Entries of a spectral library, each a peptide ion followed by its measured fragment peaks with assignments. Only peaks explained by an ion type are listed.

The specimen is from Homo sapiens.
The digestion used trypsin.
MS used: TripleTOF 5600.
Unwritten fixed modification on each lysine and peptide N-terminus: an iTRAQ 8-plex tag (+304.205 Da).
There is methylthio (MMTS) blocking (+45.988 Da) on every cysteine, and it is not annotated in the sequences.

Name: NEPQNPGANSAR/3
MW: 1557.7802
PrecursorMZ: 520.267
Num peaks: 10
175.12 205 y1
226.12 291 internal PGA
340.16 250 internal PQN
419.25 700 b1
548.30 700 b2
575.29 495 y6
645.35 175 b3
655.31 87 y7-NH3
672.35 999 y7
786.39 145 y8
Match confidence: confident

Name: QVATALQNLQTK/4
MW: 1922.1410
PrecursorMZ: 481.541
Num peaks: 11
388.26 56 y4-H2O 2+
433.27 999 b1
451.31 483 y1
532.34 331 b2
552.37 311 y2
662.41 105 y3-H2O
663.40 179 y3-NH3
680.41 96 y3
686.41 76 b4-H2O
704.42 68 b4
775.47 103 b5
Match confidence: confident